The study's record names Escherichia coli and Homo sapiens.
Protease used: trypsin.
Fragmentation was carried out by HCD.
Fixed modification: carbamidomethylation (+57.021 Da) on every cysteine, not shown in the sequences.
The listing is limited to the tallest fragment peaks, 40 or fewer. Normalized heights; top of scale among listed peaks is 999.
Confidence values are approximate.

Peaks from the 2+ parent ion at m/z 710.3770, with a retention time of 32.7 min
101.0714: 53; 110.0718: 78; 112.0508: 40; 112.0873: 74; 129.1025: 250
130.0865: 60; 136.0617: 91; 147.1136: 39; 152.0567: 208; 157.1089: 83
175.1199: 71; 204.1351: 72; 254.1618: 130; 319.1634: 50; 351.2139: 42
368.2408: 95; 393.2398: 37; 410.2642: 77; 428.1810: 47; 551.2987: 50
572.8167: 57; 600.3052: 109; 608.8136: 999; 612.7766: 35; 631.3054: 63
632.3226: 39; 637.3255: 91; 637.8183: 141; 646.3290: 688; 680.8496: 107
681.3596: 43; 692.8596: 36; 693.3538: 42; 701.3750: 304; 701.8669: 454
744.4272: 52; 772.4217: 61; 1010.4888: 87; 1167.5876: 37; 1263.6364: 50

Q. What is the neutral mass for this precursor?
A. Computed: 1418.739 Da. Method: (m/z − 1.00728) × 2.

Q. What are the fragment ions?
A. 147.1136 = y1 +K | 204.1351 = y2 +G | 319.1634 = y3 +D | 631.3054 = y6 +PSQ | 1010.4888 = y10 | 1263.6364 = y12 +PR | 632.3226 = y12 2+ | 254.1618 = b2 +RP | 410.2642 = b3 +R | 551.2987 = b10 2+ | 608.8136 = b11 2+ +D | 637.3255 = b12 2+ +G | 129.1025 = y1-H2O | 130.0865 = y1-NH3 | 393.2398 = b3-NH3 | 772.4217 = b7-NH3 | 600.3052 = b11-NH3 2+ | 701.3750 = p-H2O 2+ | 701.8669 = p-NH3 2+ | 351.2139 = int. PRP | 428.1810 = int. PSQD | 101.0714 = imm. Q | 112.0873 = imm. R-NH3

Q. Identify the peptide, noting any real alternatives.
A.
* RPRPPNAPSQDGK: 0.99

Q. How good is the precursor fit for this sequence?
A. Against the calculated m/z of 710.3762, the error is +1.1 ppm.

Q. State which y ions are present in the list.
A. y1, y2, y3, y6, y10 and y12.